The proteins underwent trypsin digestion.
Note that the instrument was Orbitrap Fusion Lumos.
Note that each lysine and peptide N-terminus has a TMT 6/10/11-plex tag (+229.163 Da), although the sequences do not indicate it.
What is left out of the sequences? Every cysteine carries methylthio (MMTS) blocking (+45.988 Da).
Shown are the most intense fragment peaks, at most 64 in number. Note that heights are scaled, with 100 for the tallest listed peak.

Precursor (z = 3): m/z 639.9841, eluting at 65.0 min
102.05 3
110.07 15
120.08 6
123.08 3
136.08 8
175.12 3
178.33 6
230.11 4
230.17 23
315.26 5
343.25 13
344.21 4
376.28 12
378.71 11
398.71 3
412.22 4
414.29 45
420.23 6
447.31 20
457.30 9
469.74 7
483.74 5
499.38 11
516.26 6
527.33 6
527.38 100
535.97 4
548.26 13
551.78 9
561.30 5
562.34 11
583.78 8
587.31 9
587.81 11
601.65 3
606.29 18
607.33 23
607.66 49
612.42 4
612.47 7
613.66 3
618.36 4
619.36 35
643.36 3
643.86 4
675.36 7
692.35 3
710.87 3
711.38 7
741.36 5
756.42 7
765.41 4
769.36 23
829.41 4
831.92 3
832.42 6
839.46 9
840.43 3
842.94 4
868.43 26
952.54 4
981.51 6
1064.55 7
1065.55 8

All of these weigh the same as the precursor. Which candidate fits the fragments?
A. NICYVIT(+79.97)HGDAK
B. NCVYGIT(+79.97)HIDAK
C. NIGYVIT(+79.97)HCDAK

NICYVIT(+79.97)HGDAK, labeled A.

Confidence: 0.99
Ion assignments:
110.07 imm. H
136.08 imm. Y
230.17 whole tag
344.21 b1
376.28 y1
378.71 y5 2+
420.23 y6-H3PO4 2+
447.31 y2
457.30 b2
562.34 y3
606.29 b3
607.33 precursor-H3PO4 3+
607.66 precursor-H3PO4 3+ M+1
619.36 y4
741.36 a4
756.42 y5
769.36 b4
839.46 y6-H3PO4
840.43 a5
868.43 b5
952.54 y7-H3PO4
981.51 b6
1064.55 b7-H3PO4
1065.55 b7-H3PO4 M+1